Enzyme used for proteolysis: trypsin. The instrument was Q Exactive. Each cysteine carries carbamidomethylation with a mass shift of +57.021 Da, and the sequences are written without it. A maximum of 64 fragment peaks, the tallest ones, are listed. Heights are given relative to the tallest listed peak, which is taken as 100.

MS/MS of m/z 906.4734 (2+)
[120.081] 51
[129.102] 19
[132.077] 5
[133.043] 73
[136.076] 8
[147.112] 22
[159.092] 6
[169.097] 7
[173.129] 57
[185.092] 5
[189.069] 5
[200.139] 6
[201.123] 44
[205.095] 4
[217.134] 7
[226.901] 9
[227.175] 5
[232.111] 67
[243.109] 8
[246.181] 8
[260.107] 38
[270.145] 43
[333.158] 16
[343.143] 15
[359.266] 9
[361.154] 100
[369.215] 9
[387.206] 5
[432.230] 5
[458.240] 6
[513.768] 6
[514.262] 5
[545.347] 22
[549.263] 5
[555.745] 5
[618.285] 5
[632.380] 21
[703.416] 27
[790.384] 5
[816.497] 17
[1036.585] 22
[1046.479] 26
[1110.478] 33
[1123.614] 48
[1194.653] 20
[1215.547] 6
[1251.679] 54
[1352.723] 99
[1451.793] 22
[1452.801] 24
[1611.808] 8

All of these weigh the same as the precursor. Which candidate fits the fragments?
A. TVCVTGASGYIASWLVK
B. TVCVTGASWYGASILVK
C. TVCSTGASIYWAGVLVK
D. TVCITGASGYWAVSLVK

Candidate A. b and y ions that find a matching peak: 17 for A, 13 for B, 7 for C and 8 for D.

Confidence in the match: 99%
Ion assignments:
147.11	y1
246.18	y2
359.27	y3
545.35	y4
632.38	y5
703.42	y6
816.50	y7
1036.59	y9
1123.61	y10
1194.65	y11
1251.68	y12
1352.72	y13
1451.79	y14
1611.81	y15
201.12	b2
361.15	b3
618.29	b6
129.10	y1-H2O
343.14	b3-H2O
173.13	a2
333.16	a3
232.11	int. VC-CO
260.11	int. VC
387.21	int. SWL
458.24	int. IASW
133.04	imm. C(cam)
136.08	imm. Y
159.09	imm. W
1452.80	y14 13C